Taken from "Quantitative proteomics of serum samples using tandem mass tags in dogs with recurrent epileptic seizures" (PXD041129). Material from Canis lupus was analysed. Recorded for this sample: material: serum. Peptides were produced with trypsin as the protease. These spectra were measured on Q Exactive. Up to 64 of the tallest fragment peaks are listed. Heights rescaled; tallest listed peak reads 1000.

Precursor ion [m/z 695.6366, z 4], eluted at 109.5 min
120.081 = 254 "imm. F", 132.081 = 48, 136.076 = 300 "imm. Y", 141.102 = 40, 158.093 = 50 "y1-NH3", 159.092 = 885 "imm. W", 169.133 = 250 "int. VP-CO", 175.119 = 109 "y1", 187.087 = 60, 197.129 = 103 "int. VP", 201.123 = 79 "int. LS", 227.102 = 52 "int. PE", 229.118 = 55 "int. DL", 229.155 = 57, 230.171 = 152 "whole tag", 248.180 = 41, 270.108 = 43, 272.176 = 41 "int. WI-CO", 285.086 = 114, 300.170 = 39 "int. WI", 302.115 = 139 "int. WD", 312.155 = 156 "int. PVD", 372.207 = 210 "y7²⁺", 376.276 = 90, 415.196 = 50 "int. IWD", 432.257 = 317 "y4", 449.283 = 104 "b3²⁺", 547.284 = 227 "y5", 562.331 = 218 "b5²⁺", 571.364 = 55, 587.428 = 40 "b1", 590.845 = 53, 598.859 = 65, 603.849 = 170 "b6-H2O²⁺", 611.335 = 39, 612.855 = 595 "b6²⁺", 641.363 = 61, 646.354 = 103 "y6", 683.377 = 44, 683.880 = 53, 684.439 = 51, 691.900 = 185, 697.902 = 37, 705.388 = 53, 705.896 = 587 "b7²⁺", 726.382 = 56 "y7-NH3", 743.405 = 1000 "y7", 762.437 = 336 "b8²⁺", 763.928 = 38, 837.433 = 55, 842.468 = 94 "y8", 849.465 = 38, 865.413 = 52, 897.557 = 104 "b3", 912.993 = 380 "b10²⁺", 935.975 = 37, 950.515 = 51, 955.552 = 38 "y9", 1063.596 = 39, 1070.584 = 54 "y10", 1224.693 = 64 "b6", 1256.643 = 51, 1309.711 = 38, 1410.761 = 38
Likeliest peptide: [TMT6plex]-K[TMT6plex]YFPETWIWDLVPVDLSGR - secure
PTMs: a TMT 6/10/11-plex tag on the N-terminus and a TMT 6/10/11-plex tag on K1 | Monoisotopic mass: 2778.5151 Da | Precursor error: +0.8 ppm | Explained intensity: 82% | Cleavages seen: 14 of 18 | Precursor neutral mass: 2778.517 Da | Residues whose order the peaks leave open: Y2-F3, P4-E5, L16-G18